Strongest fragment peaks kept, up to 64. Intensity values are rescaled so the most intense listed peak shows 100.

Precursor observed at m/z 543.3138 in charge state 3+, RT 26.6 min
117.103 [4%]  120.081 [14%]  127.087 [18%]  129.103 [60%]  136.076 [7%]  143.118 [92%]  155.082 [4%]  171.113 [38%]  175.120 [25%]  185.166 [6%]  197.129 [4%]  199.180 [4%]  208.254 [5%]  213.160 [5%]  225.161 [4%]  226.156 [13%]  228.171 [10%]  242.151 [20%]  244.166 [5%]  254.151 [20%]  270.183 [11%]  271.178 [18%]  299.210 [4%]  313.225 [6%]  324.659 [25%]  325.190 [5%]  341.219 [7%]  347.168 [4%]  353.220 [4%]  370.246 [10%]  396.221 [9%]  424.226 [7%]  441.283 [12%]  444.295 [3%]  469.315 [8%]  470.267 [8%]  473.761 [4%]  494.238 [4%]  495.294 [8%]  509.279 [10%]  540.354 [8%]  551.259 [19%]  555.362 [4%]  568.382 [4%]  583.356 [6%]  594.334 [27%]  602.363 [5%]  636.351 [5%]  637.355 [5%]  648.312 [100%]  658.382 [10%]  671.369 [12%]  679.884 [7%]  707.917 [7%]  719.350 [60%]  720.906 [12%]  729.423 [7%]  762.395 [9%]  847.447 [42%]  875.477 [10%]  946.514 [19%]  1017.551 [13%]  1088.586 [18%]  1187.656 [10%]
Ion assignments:
| m/z | ion |
|---|---|
| 120.081 | imm F |
| 127.087 | int. PG-CO |
| 143.118 | a(2) |
| 155.082 | int. PG |
| 171.113 | b(2) |
| 175.120 | y(1) |
| 185.166 | int. IV-CO |
| 213.160 | int. IV |
| 228.171 | int. VK |
| 242.151 | int. VAA |
| 270.183 | b(3) |
| 271.178 | int. VK[+43.0058] |
| 299.210 | int. AVK |
| 324.659 | y(6)++ |
| 341.219 | int. VAAV |
| 347.168 | y(3) |
| 370.246 | int. VK[+43.0058]V |
| 424.226 | y(8)++ |
| 441.283 | b(4) |
| 473.761 | y(9)++ |
| 494.238 | y(4) |
| 509.279 | y(10)++ |
| 540.354 | b(5) |
| 551.259 | y(5) |
| 594.334 | y(12)++ |
| 648.312 | y(6) |
| 671.369 | y(13)-NH3++ |
| 679.884 | y(13)++ |
| 719.350 | y(7) |
| 720.906 | y(14)-NH3++ |
| 729.423 | y(14)++ |
| 847.447 | y(8) |
| 946.514 | y(9) |
| 1017.551 | y(10) |
| 1088.586 | y(11) |
| 1187.656 | y(12) |
Proposed sequence: GIVK[+43.0058]VAAVKAPGFGDR
Assignment confidence: fairly confident, 90%
Mods: carbamylation on K4
Chemical formula: C73H122N22O20
Calculated monoisotopic mass: 1626.9206 Da
Mass error: -0.6 ppm
Backbone bonds with an ion: 13 of 15
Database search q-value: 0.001
Observed mass: 1626.920 Da
Stretches of unproven order: G1-I2, G14-D15

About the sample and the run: Digestion: trypsin. Instrument used: Q Exactive. Fragmentation used: HCD.